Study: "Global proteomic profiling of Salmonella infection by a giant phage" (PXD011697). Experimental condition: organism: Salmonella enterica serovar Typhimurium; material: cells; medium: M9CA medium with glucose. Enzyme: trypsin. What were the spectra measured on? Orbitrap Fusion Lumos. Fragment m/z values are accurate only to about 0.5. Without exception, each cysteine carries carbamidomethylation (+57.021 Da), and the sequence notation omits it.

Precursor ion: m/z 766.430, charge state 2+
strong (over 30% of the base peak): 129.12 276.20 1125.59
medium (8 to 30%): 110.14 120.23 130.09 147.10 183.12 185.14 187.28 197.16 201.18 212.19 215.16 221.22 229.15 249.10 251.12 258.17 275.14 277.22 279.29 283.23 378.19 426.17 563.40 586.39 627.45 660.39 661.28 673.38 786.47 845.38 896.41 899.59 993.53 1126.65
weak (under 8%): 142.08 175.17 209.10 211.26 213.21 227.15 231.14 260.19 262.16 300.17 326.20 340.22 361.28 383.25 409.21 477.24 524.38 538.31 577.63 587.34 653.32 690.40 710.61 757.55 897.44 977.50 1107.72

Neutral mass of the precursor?
The expression (m/z − 1.00728) × 2 evaluates to 1530.845 Da.

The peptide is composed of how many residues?
Residues: 14.

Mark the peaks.
y1 at 147.10 | y2 at 260.19 | y3 at 361.28 | y6 at 586.39 | y7 at 673.38 | y8 at 786.47 | y9 at 899.59 | y11 at 1125.59 | y11²⁺ at 563.40 | y12²⁺ at 627.45 | y1-H2O at 129.12 | y11-H2O at 1107.72 | a2 at 251.12 | prec-H2O²⁺ at 757.55 | y6+i at 587.34 | y11+i at 1126.65

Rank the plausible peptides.
1. MFKPELLSPAGTLK (prob. 99%)